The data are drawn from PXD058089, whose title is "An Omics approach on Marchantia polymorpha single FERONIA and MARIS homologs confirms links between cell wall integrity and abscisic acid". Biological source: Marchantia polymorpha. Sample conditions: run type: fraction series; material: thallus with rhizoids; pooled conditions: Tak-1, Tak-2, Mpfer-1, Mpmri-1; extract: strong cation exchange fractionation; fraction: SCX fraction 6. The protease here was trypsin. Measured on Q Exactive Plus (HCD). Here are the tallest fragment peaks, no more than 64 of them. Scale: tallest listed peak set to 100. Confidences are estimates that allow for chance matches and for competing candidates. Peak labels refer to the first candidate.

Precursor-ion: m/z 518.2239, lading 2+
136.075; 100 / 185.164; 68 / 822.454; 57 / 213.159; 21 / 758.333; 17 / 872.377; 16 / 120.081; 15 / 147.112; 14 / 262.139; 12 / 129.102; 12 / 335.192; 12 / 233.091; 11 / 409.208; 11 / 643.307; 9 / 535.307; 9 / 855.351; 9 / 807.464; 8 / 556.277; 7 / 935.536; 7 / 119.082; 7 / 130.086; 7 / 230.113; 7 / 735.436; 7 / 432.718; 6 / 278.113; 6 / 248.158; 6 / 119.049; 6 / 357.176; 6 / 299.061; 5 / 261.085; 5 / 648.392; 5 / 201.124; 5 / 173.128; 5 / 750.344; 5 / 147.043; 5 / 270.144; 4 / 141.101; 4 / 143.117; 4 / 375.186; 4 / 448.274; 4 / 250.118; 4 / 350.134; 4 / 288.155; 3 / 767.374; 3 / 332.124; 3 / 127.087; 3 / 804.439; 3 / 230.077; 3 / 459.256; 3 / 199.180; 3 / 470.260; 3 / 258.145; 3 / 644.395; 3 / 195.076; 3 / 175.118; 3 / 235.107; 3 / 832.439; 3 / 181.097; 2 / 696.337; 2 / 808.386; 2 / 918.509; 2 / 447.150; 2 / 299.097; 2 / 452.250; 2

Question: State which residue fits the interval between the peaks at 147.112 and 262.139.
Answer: Measured gap 115.027 versus residue mass 115.027: a match to aspartate (D).

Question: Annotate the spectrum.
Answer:
- 147.112: y1 +K
- 262.139: y2 +D
- 409.208: y3 +F
- 556.277: y4 +F
- 643.307: y5 +S
- 758.333: y6 +D
- 872.377: y7 +N
- 278.113: b2 +YN
- 129.102: y1-H2O
- 130.086: y1-NH3
- 855.351: y7-NH3
- 261.085: b2-NH3
- 250.118: a2
- 332.124: internal DSF-H2O
- 350.134: internal DSF
- 120.081: imm(F)
- 136.075: imm(Y)

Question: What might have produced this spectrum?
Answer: YNDSFFDK
Confidence: secure
Probable second peptide in the scan: VLSSLSISTK/2 at m/z 517.81, with b2 213.159, y2 248.158, y3 335.192, y4 448.274, y5 535.307, y6 648.392, y8 822.454, y9 935.536